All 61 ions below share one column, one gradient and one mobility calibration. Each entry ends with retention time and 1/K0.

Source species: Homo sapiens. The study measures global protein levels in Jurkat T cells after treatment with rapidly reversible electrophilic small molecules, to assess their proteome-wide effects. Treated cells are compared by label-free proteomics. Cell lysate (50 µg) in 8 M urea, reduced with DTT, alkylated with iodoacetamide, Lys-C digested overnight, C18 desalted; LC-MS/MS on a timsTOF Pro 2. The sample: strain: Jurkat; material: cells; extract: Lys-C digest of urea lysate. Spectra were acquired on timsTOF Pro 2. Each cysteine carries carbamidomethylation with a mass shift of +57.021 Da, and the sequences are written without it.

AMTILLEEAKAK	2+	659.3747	30.7	0.977
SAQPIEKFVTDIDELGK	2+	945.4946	41.5	1.159
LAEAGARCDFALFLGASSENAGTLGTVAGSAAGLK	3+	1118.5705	44.2	1.108
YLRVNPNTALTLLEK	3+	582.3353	38.6	0.789
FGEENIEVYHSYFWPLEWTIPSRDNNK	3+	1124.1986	47.2	1.077
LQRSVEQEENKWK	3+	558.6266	19.4	0.810
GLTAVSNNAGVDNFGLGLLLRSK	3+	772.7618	43.8	1.007
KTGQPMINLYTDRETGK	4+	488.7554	25.6	0.766
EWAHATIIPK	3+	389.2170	27.4	0.756
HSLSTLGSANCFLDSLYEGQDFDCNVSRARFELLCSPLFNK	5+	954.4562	48.6	1.070
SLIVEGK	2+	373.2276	22.1	0.720
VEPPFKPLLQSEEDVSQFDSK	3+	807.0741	39.1	0.943
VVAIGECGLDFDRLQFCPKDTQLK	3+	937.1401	38.5	1.061
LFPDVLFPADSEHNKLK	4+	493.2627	37.3	0.769
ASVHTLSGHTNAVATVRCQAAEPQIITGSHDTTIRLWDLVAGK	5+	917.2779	37.9	1.087
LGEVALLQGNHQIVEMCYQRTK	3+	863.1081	33.8	1.054
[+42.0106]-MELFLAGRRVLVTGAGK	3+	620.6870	45.7	0.861
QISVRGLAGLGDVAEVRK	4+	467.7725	32.8	0.797
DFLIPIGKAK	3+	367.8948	34.9	0.717
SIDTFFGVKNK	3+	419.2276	31.2	0.728
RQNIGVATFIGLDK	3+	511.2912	35.5	0.803
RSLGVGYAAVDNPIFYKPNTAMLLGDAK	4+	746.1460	40.1	0.974
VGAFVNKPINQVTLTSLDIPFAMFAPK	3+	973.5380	51.3	1.037
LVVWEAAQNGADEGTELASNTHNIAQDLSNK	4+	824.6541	40.2	0.975
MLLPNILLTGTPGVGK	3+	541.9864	46.9	0.827
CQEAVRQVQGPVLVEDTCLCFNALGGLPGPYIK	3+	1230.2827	45.6	1.106
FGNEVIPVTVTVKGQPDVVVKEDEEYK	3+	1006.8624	34.6	1.088
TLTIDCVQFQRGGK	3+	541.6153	29.4	0.805
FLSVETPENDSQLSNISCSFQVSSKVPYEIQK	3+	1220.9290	40.8	1.116
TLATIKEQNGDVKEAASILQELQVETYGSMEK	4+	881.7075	44.8	1.055
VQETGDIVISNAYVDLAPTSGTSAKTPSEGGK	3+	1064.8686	35.9	1.073
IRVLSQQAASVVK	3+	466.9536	25.2	0.792
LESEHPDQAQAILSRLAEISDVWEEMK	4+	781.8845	51.3	0.868
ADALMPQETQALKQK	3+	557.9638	25.9	0.834
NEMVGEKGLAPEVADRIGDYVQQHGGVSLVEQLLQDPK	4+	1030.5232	47.9	1.075
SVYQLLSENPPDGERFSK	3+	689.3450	34.0	0.852
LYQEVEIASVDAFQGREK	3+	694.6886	34.7	0.958
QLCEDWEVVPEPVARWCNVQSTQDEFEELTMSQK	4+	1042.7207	45.7	1.031
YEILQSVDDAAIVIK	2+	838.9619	41.9	1.097
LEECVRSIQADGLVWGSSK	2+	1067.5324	33.9	1.177
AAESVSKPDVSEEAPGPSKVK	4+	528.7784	20.2	0.827
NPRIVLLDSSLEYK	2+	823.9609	34.9	1.050
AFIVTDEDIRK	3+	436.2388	27.5	0.718
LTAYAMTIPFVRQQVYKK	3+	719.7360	36.4	0.925
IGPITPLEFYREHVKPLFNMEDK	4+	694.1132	44.3	0.859
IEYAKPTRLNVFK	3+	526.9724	27.0	0.810
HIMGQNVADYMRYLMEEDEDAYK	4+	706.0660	43.3	0.895
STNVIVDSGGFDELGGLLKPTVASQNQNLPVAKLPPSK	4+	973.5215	42.4	1.112
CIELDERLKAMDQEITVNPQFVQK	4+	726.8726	38.4	0.941
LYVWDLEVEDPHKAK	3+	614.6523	34.9	0.883
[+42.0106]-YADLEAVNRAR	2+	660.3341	25.4	0.902
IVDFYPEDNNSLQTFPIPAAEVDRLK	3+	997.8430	43.6	1.010
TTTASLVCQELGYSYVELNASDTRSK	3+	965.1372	39.5	1.114
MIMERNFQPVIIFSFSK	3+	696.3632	44.6	0.831
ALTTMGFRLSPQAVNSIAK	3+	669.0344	37.0	0.937
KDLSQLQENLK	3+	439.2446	24.4	0.707
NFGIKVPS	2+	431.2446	30.9	0.735
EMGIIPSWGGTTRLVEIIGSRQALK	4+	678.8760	44.6	0.880
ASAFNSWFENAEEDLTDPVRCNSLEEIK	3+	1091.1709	47.5	1.063
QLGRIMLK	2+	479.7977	24.9	0.814
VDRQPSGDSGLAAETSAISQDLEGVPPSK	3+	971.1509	37.0	1.013